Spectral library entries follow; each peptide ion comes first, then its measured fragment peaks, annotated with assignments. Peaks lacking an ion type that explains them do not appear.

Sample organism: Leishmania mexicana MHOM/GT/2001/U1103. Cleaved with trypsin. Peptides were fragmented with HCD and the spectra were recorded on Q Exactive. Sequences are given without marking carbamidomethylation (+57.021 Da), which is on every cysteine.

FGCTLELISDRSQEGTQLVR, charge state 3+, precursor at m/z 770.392
187.1442	23	int(TL-CO)
197.1285	14	int(TL-H2O)
205.0971	36	b2
215.1387	37	int(TL)
218.0595	12	int(GC)
234.0906	13	int(CT-CO)
243.1337	38	int(LE)
244.0749	10	int(CT-H2O)
257.1613	12	y2-NH3
262.0851	14	int(CT)
274.1872	7	y2
301.0957	12	int(GCT-H2O)
319.1071	9	int(GCT)
337.1330	14	a3
344.1814	18	int(TLE)
356.2191	11	int(LEL)
357.1560	33	int(CTL-H2O)
365.1274	32	b3
375.1664	20	int(CTL)
457.2659	9	int(TLEL)
587.3202	76	y10++
644.8330	9	y11++
673.3990	50	y6
688.3517	44	y12++
744.8911	56	y13++
801.4331	95	y14++
856.9545	18	y15-H2O++
857.4521	25	y15-H2O++ iso1
865.9547	100	y15++
913.4775	8	y8-NH3
922.4969	60	y16++
930.4962	18	y8
973.0212	54	y17++
1017.5305	37	y9
1053.0363	12	y18++
1081.5442	36	y19++
1156.6045	11	y10-NH3
1271.6420	13	y11-NH3
1358.6637	41	y12-NH3
1471.7487	14	y13-NH3
Match confidence: 0.99